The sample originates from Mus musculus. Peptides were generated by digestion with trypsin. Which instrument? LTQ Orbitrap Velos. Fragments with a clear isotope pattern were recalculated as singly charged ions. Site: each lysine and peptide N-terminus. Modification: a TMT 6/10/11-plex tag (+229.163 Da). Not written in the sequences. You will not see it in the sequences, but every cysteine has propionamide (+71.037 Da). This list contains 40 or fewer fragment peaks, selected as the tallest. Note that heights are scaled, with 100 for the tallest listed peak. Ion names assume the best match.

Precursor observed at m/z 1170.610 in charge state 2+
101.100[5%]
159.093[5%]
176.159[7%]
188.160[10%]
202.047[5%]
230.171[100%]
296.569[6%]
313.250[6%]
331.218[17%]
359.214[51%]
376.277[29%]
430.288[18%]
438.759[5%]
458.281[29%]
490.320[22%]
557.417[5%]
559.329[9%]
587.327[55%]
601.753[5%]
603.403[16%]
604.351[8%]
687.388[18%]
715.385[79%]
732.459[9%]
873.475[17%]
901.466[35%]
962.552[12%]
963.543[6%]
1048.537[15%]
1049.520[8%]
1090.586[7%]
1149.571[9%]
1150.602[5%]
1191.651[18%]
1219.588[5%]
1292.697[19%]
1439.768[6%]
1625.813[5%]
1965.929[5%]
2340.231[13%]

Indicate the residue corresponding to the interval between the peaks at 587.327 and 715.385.
The match is glutamine (Q): gap 128.058, residue mass 128.059.

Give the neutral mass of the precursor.
First m/z − 1.00728, then × 2: 2339.205 Da.

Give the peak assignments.
y1: 376.277
y2: 490.320
y3: 603.403
y4: 732.459
y6: 962.552
y7: 1090.586
y8: 1191.651
y9: 1292.697
y10: 1439.768
b1: 359.214
b2: 458.281
b3: 587.327
b4: 715.385
b5: 901.466
b6: 1048.537
b7: 1149.571
a1: 331.218
a2: 430.288
a3: 559.329
a4: 687.388
a5: 873.475
p: 2340.231
imm W: 159.093
cleaved tag: 230.171

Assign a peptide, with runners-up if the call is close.
EVEQWFTTQTEELNK - 0.99

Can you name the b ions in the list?
b1, b2, b3, b4, b5, b6 and b7.

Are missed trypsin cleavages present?
Zero.

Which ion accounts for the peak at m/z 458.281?
m/z 458.281 corresponds to b2, i.e. the first 2 residues (EV), charge 1+.